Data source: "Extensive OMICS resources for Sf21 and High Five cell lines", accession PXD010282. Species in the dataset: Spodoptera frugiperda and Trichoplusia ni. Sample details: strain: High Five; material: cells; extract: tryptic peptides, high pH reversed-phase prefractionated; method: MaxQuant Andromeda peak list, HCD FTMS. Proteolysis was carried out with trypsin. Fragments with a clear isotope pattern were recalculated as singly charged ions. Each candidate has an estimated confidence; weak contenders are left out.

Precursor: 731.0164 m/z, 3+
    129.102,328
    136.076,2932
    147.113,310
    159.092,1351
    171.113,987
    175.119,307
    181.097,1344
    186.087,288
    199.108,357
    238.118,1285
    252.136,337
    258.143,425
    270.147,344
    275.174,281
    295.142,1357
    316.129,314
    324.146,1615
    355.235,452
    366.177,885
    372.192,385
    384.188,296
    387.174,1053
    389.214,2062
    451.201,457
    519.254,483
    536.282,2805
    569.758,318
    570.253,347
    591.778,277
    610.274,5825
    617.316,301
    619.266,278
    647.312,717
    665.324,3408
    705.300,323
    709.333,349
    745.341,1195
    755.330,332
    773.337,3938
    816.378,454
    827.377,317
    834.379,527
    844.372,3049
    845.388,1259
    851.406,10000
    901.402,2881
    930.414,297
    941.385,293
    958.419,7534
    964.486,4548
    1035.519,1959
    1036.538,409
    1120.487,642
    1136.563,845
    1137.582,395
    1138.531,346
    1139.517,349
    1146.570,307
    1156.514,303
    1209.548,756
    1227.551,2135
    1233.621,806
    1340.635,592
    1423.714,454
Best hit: HWTNAYAGGPTAIWEFNQK
How sure: 99%
PTMs: none; Chemical formula: C102H139N27O28; Theoretical neutral mass: 2190.0283 Da; Bonds covered: 15 of 18; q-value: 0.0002
Fragment matches:
  851.406 y6
  958.419 b9
  610.274 b5
  964.486 y7
  773.337 b6
  665.324 y5
  844.372 b7
  136.076 immonium Y
  901.402 b8
  536.282 y4
  1227.551 b12
  389.214 y3
  1035.519 y8
  324.146 b2
  159.092 immonium W
  181.097 int. PT-H2O
  745.341 a6
  387.174 b6++
  171.113 int. PT-CO
  1136.563 y9
  1233.621 y10
  1209.548 b12-H2O
  647.312 y5-H2O
  1340.635 b13
  834.379 y6-NH3
  519.254 y4-NH3
  451.201 b8++
  816.378 a7
  258.143 y2-NH3
  372.192 y3-NH3
  199.108 int. PT
  570.253 b11-NH3++
  270.147 int. PTA
  252.136 int. PTA-H2O
  755.330 b6-H2O
  129.102 y1-H2O
  569.758 b11-H2O++
  316.129 int. WE
  147.113 y1
  1156.514 b11
  617.316 y10++
  941.385 b9-NH3
  186.087 int. NA
  275.174 y2